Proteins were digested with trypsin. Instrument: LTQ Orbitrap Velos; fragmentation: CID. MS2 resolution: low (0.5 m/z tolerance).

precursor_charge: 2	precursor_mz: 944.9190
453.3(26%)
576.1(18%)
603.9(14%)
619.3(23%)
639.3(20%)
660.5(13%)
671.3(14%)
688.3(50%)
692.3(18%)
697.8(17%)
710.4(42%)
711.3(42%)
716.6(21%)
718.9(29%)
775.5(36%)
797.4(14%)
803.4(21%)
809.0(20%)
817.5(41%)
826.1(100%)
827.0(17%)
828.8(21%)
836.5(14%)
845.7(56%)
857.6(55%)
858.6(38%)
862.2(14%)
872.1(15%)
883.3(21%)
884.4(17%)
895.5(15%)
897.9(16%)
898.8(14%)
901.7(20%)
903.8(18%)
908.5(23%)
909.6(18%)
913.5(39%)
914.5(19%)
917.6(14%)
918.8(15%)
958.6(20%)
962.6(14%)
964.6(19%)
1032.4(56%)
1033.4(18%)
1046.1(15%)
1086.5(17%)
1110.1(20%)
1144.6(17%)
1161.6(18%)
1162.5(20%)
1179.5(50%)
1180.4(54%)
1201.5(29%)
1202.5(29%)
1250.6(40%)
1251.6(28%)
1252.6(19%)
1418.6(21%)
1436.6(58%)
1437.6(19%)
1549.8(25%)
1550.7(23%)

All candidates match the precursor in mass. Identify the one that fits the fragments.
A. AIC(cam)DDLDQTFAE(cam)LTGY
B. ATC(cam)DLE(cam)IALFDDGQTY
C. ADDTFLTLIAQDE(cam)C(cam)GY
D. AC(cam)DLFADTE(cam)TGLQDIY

The answer is AIC(cam)DDLDQTFAE(cam)LTGY, option A.

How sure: probable
Peak labels:
453.3  y4
639.3  y5
688.3  b6
710.4  y6
803.4  b7
857.6  y7
858.6  y7 isotope
958.6  y8
1032.4  b9
1033.4  b9 isotope
1086.5  y9
1161.6  b10-H2O
1162.5  b10-NH3
1179.5  b10
1201.5  y10
1250.6  b11
1251.6  b11 isotope
1418.6  b12-H2O
1436.6  b12
1437.6  b12 isotope
1549.8  b13
1550.7  b13 isotope